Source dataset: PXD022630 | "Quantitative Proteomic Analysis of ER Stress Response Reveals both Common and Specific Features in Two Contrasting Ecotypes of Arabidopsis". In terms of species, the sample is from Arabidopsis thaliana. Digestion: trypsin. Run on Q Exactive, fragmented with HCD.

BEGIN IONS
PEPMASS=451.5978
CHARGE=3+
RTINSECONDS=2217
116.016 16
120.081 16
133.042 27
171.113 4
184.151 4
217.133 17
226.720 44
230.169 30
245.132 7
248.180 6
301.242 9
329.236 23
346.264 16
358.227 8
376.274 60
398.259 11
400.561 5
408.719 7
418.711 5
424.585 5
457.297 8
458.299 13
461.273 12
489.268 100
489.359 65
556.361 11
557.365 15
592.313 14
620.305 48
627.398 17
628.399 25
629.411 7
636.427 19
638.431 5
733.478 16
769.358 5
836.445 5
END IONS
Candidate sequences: {"[TMT6plex]-VC[Carbamidomethyl]MPFLK[TMT6plex]": 0.99}
Modified residues: a TMT 6/10/11-plex tag on the N-terminus, carbamidomethylation on C2 and a TMT 6/10/11-plex tag on K7
Elemental formula: C57[13C]8H107N11[15N]2O13S2
Matched intensity: 66%
Backbone bonds with an ion: 6 of 6
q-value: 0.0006
Observed mass: 1351.772 Da
Identified fragments: 120.081 -> imm(F), 133.042 -> imm(C(cam)), 217.133 -> internal-PF-CO, 230.169 -> intact tag, 245.132 -> internal-PF, 301.242 -> a1, 329.236 -> b1, 376.274 -> y1, 461.273 -> a2, 489.268 -> b2, 489.359 -> y2, 592.313 -> a3, 620.305 -> b3, 636.427 -> y3, 733.478 -> y4